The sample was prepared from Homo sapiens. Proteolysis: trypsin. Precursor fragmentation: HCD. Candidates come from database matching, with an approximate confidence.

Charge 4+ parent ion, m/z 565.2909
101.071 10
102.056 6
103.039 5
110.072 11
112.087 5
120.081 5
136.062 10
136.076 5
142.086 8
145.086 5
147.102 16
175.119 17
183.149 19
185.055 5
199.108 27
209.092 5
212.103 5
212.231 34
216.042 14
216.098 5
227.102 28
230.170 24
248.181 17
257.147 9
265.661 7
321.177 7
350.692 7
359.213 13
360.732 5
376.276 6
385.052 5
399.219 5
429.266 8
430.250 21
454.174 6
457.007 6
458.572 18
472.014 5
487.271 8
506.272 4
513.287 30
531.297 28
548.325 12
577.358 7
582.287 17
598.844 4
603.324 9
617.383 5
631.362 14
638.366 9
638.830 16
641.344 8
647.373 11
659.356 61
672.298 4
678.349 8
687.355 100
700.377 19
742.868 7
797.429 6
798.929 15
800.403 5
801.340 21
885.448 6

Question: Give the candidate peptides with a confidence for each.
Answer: (+229.16)-EATQPEPIY(+79.97)AESTK(+229.16)R [98%]

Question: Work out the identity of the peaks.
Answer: imm Q at 101.071, imm E at 102.056, imm R-NH3 at 112.087, imm Y at 136.076, y1 at 175.119, internal PE-CO at 199.108, internal PE-H2O at 209.092, imm Y(ph) at 216.042, internal PE at 227.102, cleaved tag at 230.170, b1 at 359.213, y4++ at 360.732, b2 at 430.250, internal PIY(+79.97) at 454.174, y9+++ at 458.572, b3-H2O at 513.287, b3 at 531.297, y7++ at 582.287, a4 at 631.362, y8++ at 638.830, b4-H2O at 641.344, b4 at 659.356, y9-H2O++ at 678.349, y9++ at 687.355, y10-H2O++ at 742.868, y11++ at 800.403, b6 at 885.448

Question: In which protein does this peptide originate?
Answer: Inactive tyrosine-protein kinase PRAG1 (PRAG1, Q86YV5), residues 405 to 419.

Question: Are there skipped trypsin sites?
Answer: 1 missed: after K14.

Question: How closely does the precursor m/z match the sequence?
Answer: The theoretical value, m/z 565.2922, yields a relative error of -2.3 ppm.

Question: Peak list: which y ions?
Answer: y1, y4, y7, y8, y9 and y11.